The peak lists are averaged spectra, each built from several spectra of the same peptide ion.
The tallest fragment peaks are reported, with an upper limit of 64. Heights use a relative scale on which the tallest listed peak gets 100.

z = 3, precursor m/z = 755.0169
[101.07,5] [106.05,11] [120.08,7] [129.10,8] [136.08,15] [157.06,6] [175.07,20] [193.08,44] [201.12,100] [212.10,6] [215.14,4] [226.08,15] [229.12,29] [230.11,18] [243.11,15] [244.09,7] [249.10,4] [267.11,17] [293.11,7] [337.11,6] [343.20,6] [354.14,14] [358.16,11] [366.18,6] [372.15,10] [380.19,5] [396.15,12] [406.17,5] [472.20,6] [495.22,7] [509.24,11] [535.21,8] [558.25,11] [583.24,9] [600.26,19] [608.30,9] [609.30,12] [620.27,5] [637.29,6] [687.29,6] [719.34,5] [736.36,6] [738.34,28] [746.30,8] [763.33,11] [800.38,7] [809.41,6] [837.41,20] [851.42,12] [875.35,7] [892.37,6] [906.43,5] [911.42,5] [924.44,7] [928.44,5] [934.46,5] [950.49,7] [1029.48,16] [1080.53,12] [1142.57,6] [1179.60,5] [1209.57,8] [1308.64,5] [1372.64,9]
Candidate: DIENQYETQITQIEHEVSS (confident, 99%)
Molecular formula: C95H147N25O39
Calculated mass: 2262.0288 Da
Matched intensity: 73%
Cleavages seen: 14 of 18
Source protein: Keratin, type I cytoskeletal 9 (KRT9, P35527)
Position in protein: 340-358
Taxon: Homo sapiens
Ion assignments:
mz,ion
106.05,y(1)
193.08,y(2)
558.25,y(5)
687.29,y(6)
800.38,y(7)
928.44,y(8)
1029.48,y(9)
1142.57,y(10)
229.12,b(2)
358.16,b(3)
472.20,b(4)
600.26,b(5)
763.33,b(6)
892.37,b(7)
175.07,y(2)-H2O
911.42,y(8)-NH3
583.24,b(5)-NH3
746.30,b(6)-NH3
875.35,b(7)-NH3
201.12,a(2)
212.10,TQ-H2O internal
215.14,IT internal
226.08,EN-H2O internal
230.11,TQ internal
243.11,NQ internal
244.09,EN internal
249.10,EH-H2O internal
267.11,EH internal
293.11,YE internal
343.20,TQI internal
354.14,ENQ-H2O internal
366.18,HEV internal
372.15,ENQ internal
380.19,IEH internal
396.15,EHE internal
406.17,NQY internal
495.22,EHEV internal
509.24,IEHE internal
535.21,ENQY internal
101.07,Imm-Q
136.08,Imm-Y

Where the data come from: Organism of origin: Homo sapiens. Fragment ions were generated by HCD.